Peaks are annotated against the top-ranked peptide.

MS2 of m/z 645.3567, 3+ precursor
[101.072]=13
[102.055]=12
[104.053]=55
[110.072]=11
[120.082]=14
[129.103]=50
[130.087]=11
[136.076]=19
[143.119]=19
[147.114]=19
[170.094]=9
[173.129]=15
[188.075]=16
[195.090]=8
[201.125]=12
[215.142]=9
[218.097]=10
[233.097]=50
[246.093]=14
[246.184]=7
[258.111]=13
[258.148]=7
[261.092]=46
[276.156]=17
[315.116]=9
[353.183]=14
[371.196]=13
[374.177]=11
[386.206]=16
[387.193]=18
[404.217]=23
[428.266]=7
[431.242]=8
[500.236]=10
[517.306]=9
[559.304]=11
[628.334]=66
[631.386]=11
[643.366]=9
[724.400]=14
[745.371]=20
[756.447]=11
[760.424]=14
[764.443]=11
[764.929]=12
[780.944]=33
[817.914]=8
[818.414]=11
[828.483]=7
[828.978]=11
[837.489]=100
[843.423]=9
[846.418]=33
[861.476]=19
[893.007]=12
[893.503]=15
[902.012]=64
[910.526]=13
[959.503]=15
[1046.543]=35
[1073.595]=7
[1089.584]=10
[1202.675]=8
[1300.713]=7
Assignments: 147.114 -> y1+ | 246.184 -> y2+ | 631.386 -> y5+ | 760.424 -> y6+ | 861.476 -> y7+ | 431.242 -> y7++ | 724.400 -> y12++ | 780.944 -> y13++ | 837.489 -> y14++ | 902.012 -> y15++ | 261.092 -> b2+ | 374.177 -> b3+ | 643.366 -> b5+ | 756.447 -> b6+ | 910.526 -> b8+ | 1073.595 -> b9+ | 129.103 -> y1-H2O+ | 130.087 -> y1-NH3+ | 828.483 -> y14-H2O++ | 828.978 -> y14-NH3++ | 893.007 -> y15-H2O++ | 893.503 -> b8-NH3+ | 233.097 -> a2+ | 258.111 -> int(EQ) | 258.148 -> int(EK) | 386.206 -> int(QEK) | 101.072 -> Q immonium | 102.055 -> E immonium | 104.053 -> M immonium | 136.076 -> Y immonium
Proposed sequence: MELIRLPGYTEQEKVK [very strong, 99%]
Molecular formula: C86H144N22O26S
Theoretical neutral mass: 1933.0343 Da
Mass error: +7.2 ppm
Intensity explained: 57%
Backbone bonds with an ion: 12 of 15
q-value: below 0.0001
Protein: Lon protease (lon, A0A4P6HPL7)
Position in protein: 516-531
Residues whose order the peaks leave open: P7-G8, Q12-K14
Probably co-isolated: NMSLTGEMPGVR (2+, m/z 646.31): 246.093 -> b2+ | 428.266 -> y4+ | 559.304 -> y5+ | 745.371 -> y7+ | 846.418 -> y8+ | 959.503 -> y9+ | 1046.543 -> y10+

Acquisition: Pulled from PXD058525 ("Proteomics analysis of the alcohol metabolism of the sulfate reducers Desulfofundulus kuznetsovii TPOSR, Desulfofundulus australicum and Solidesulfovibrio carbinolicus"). Sample conditions: material: cells; genotype: wild type; treatment: electron donor: methanol; dose: 20 mM; medium: sulfate basal medium with cobalt and vitamin B12; time: mid-exponential phase. Proteins were digested with trypsin. Instrument: Orbitrap Exploris 480; fragmentation: HCD.